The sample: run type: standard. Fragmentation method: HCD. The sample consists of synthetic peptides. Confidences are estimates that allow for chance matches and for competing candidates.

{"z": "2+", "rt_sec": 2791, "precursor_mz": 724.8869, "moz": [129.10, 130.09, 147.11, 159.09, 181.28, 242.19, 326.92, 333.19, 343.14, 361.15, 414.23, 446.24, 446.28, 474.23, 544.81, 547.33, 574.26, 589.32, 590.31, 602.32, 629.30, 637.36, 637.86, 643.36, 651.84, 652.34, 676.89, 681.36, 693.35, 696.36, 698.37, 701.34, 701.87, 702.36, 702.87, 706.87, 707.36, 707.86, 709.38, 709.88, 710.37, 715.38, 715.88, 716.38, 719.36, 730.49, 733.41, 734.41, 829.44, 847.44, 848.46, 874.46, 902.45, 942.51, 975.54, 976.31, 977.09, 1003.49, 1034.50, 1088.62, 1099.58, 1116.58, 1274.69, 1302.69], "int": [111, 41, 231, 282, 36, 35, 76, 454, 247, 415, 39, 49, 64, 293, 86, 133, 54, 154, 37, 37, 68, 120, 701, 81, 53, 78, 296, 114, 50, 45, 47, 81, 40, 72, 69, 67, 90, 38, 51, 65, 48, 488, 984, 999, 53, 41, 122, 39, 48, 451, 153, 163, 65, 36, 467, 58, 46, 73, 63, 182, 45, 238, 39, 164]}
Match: SSWIKNWTLWK
Certainty: 99%
Alternatives: none close
Molecular formula: C71H101N17O16; Mass error: -1.4 ppm; Intensity explained: 79%; Measured neutral mass: 1447.759 Da
Ion assignments: 147.11 is y1, 333.19 is y2, 446.28 is y3, 547.33 is y4, 733.41 is y5, 847.44 is y6, 975.54 is y7, 1088.62 is y8, 544.81 is y8++, 1274.69 is y9, 637.86 is y9++, 681.36 is y10++, 361.15 is b3, 474.23 is b4, 602.32 is b5, 716.38 is b6, 902.45 is b7, 1003.49 is b8, 1116.58 is b9, 1302.69 is b10, 651.84 is b10++, 129.10 is y1-H2O, 130.09 is y1-NH3, 715.38 is y5-H2O, 829.44 is y6-H2O, 343.14 is b3-H2O, 698.37 is b6-H2O, 1099.58 is b9-NH3, 446.24 is a4, 874.46 is a7, 715.88 is p-H2O++, 242.19 is int. IK, 159.09 is imm W, 652.34 is b10++ isotope